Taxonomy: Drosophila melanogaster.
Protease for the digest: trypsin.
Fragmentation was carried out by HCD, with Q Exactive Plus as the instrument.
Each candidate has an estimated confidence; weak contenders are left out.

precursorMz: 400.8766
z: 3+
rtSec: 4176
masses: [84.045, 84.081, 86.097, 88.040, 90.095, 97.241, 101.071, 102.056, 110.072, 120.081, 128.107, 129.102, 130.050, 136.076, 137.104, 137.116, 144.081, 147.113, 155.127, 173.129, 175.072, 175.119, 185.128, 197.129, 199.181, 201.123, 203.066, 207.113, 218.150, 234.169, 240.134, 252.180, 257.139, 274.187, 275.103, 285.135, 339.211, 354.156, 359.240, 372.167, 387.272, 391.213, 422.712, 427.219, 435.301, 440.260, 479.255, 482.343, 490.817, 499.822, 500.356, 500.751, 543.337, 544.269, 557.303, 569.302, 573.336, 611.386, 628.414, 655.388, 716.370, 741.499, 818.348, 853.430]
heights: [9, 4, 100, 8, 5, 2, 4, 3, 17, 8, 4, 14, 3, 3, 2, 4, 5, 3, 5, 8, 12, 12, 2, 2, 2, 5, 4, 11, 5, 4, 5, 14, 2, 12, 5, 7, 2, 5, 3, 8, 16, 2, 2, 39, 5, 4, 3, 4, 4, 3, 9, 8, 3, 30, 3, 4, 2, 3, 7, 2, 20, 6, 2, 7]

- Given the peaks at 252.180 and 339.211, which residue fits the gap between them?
  Gap 87.031: serine (S), residue mass 87.032.

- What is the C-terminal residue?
  K, that is, lysine.

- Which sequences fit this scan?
  LSFHFETSPK(+8) (secure, 99%)

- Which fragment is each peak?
  imm. E-H2O (84.045); imm. L/I (86.097); imm. E (102.056); imm. H (110.072); imm. F (120.081); y_1-H2O (137.116); y_1 (155.127); a_2 (173.129); b_2 (201.123); y_2-H2O (234.169); y_2 (252.180); internal FH-CO (257.139); internal FH (285.135); y_3 (339.211); internal SFH-H2O (354.156); internal SFH (372.167); y_7++ (427.219); y_4 (440.260); y_8++ (500.751); y_9++ (544.269); y_5 (569.302); y_6 (716.370); y_7 (853.430)

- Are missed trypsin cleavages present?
  None present.

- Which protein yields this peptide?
  CG9135 protein (Dmel\CG9135, Q9VMI5), residues 268 to 277.

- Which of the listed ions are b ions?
  b2.

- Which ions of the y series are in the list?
  y1, y2, y3, y4, y5, y6, y7, y8 and y9.